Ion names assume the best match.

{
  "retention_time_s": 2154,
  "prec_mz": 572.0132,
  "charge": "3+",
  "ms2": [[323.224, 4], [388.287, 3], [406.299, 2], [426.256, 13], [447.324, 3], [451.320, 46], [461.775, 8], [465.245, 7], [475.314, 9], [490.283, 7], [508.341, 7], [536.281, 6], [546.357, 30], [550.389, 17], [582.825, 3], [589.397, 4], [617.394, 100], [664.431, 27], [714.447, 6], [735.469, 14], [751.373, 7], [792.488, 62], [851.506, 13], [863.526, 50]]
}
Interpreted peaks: {"y1 +K[+304.2071]": 451.320, "y2 +V": 550.389, "y3 +N": 664.431, "y4 +A": 735.469, "y5 +G": 792.488, "y6 +A": 863.526, "b3 +[+304.2071]-GIA": 546.357, "b4 +A": 617.394, "b5 +P": 714.447, "b6 +H": 851.506, "b6++": 426.256, "b7++ +A": 461.775, "b8++ +G": 490.283, "b10++ +AN": 582.825, "a2": 447.324, "a4": 589.397}
Leading candidate: [+304.2071]-GIAAPHAGANVK[+304.2071] (99%)
Modifications: a TMTpro tag on the N-terminus and a TMTpro tag on K12 | Molecular formula: C64[13C]14H130N18[15N]4O20 | Monoisotopic mass: 1713.0183 Da | Backbone bonds with an ion: 9 of 11 | Organism: Homo sapiens | Precursor neutral mass: 1713.018 Da | Order not shown by the fragments: G1-A3

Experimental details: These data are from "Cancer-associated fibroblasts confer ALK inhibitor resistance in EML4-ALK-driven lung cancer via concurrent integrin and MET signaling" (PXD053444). Material from Homo sapiens was analysed. Sample conditions: run type: fraction series; extract: whole proteome (no phospho-enrichment); tmt channels: vehicle (DMSO) or ALK inhibitor (AL1), monoculture or coculture with fibroblasts, 4 replicates each; fraction: 18. The protein sample was treated with trypsin for digestion. MS instrument: Q Exactive.